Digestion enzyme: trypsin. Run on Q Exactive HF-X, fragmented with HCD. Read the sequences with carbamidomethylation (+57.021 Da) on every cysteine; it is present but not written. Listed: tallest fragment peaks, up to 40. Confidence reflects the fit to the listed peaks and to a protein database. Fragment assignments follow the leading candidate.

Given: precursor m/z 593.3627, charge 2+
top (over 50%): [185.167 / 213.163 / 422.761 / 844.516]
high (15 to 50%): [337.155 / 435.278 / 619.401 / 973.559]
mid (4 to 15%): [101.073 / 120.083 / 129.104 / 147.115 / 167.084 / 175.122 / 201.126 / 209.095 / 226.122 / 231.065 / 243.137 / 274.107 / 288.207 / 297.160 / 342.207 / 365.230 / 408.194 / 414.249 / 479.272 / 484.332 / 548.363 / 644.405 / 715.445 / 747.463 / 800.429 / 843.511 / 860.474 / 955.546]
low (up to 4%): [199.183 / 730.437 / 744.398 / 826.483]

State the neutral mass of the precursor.
1184.711 Da, the result of (m/z minus 1.00728) times 2.

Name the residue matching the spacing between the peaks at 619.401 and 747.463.
A difference of 128.062 is observed; it matches glutamine (Q), residue mass 128.059.

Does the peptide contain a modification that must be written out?
No modifications to list.

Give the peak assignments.
175.122 = y1 +R, 288.207 = y2 +I, 435.278 = y3 +F, 548.363 = y4 +L, 619.401 = y5 +A, 747.463 = y6 +Q, 844.516 = y7 +P, 422.761 = y7++, 973.559 = y8 +E, 213.163 = b2 +VI, 342.207 = b3 +E, 730.437 = y6-NH3, 414.249 = y7-NH3++, 955.546 = y8-H2O, 185.167 = a2, 226.122 = int. PQ, 243.137 = int. IE, 297.160 = int. PQA, 101.073 = imm(Q), 120.083 = imm(F)

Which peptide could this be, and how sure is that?
VIEPQALFIR [very high, 99%]

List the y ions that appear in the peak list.
y1, y2, y3, y4, y5, y6, y7 and y8.

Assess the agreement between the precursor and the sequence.
Theoretical m/z 593.3531; mass error +16.1 ppm.

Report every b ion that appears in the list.
b2 and b3.

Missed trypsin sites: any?
Zero missed sites.